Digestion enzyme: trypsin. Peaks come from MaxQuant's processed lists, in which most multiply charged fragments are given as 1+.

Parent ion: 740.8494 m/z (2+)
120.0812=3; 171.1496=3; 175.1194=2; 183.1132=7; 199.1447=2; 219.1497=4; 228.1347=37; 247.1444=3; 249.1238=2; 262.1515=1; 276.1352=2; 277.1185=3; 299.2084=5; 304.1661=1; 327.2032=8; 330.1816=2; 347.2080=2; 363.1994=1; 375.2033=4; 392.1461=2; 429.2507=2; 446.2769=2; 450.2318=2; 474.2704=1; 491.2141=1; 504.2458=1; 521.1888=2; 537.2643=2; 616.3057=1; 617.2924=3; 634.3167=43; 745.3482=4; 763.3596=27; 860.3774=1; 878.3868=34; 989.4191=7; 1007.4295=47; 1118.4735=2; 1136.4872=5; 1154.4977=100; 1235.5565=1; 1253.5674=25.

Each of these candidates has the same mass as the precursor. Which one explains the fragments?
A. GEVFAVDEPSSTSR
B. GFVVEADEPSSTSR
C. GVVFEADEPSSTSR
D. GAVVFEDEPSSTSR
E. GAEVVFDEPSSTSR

D - GAVVFEDEPSSTSR.

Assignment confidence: 99%
Annotation:
mz,ion
120.0812,Imm-F
171.1496,VV-CO internal
175.1194,y(1)
199.1447,VV internal
219.1497,VF-CO internal
228.1347,b(3)
247.1444,VF internal
249.1238,FE-CO internal
262.1515,y(2)
277.1185,FE internal
299.2084,a(4)
327.2032,b(4)
363.1994,y(3)
392.1461,FED internal
446.2769,a(5)
450.2318,y(4)
474.2704,b(5)
491.2141,VFED internal
521.1888,FEDE internal
537.2643,y(5)
616.3057,y(6)-H2O
617.2924,y(6)-NH3
634.3167,y(6)
745.3482,y(7)-H2O
763.3596,y(7)
860.3774,y(8)-H2O
878.3868,y(8)
989.4191,y(9)-H2O
1007.4295,y(9)
1136.4872,y(10)-H2O
1154.4977,y(10)
1235.5565,y(11)-H2O
1253.5674,y(11)